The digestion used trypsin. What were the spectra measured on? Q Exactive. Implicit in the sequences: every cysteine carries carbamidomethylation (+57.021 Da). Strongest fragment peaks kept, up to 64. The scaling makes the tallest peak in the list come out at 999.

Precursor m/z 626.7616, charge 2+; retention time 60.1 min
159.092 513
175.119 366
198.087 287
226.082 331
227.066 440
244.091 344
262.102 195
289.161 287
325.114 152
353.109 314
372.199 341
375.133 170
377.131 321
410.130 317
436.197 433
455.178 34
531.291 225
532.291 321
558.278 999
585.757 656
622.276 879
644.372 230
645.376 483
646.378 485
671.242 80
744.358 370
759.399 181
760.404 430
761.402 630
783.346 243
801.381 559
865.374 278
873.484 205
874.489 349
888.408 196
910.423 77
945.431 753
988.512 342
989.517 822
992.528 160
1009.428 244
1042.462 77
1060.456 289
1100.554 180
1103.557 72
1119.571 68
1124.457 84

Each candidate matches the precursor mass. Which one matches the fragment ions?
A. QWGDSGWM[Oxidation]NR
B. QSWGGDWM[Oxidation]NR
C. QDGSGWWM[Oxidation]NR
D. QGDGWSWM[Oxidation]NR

C. Matched b and y fragment ions: 5 for A, 5 for B, 8 for C and 5 for D.

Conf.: confident
Fragment matches:
W immonium	159.092
y1	175.119
b2-H2O	226.082
b2-NH3	227.066
b2	244.091
y2	289.161
y3-CH4SO	372.199
y3	436.197
y4-CH4SO	558.278
y4	622.276
y5-CH4SO	744.358
y6-CH4SO	801.381
y6	865.374
y7-CH4SO	888.408
y8-CH4SO	945.431
y8	1009.428
y9-CH4SO	1060.456
y9	1124.457